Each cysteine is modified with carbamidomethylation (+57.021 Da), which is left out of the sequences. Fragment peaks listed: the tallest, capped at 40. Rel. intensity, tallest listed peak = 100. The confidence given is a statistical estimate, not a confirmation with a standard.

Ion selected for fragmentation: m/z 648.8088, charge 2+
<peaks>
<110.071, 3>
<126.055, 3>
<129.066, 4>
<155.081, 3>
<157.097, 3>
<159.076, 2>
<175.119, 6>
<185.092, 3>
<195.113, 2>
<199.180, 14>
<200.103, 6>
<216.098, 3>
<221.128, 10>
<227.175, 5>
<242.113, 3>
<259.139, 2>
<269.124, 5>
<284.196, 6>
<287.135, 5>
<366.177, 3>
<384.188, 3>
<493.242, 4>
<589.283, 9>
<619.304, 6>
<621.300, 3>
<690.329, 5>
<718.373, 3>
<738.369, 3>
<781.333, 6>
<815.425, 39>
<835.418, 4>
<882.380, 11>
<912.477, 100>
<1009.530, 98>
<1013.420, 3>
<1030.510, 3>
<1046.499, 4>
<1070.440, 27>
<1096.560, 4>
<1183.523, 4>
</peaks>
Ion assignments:
y4	493.242
y5 +Q	621.300
y6 +C	781.333
y7 +T	882.380
y8 +M	1013.420
y9 +G	1070.440
y10 +L	1183.523
b2 +IL	227.175
b3 +G	284.196
a2	199.180
Possible identities:
#1 ILGMTCQSCVK [confident, 99%]
Chemical formula: C52H93N15O17S3; Residues the ladder does not order: S8-K11

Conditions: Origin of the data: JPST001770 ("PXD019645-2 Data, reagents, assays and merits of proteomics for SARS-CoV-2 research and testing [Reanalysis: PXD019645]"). Proteins were cut into peptides with trypsin. Tandem mass spectra were obtained on Orbitrap Fusion Lumos.